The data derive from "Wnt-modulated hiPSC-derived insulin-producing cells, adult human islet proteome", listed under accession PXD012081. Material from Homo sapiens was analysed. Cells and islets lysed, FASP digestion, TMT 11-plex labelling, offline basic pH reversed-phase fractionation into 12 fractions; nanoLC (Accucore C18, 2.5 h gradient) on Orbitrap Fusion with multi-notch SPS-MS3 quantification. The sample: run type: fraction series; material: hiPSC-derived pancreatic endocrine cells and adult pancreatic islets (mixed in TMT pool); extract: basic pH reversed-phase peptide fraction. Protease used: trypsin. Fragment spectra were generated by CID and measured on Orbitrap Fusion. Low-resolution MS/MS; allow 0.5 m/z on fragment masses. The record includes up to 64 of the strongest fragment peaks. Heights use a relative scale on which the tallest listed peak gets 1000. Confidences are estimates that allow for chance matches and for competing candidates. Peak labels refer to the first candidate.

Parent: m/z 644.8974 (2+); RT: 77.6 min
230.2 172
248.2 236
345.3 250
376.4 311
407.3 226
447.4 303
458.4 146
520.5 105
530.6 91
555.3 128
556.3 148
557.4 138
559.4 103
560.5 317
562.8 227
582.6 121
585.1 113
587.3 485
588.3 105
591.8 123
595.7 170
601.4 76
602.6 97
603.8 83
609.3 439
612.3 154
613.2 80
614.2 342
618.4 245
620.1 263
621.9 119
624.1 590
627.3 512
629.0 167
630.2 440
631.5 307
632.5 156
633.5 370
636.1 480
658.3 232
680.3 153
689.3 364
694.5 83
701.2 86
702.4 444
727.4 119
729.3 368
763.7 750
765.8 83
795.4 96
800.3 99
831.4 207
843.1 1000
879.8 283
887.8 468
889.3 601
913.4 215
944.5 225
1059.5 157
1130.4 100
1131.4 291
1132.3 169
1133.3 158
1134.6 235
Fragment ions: b3+ at 587.3, parent-H2O++ at 636.1, y5+ at 702.4, b5+ at 729.3, y3+ at 560.5, y1+ at 376.4, y4+ at 631.5, y2+ at 447.4, b1+ at 345.3, b4+ at 658.3, y7+ at 944.5, y6+ at 831.4, y4+ 13C at 632.5, b2+ at 458.4, b3+ 13C at 588.3, a3+ at 559.4
Best hit: (tmt)-DLEAALAK(tmt), 99%
Mods: a TMT 6/10/11-plex tag on the N-terminus and a TMT 6/10/11-plex tag on K8
Elemental formula: C52[13C]8H103N11[15N]2O17
Precursor mass error: -0.1 ppm
Intensity explained: 28%
Cleavages seen: 7 of 7
Species: Homo sapiens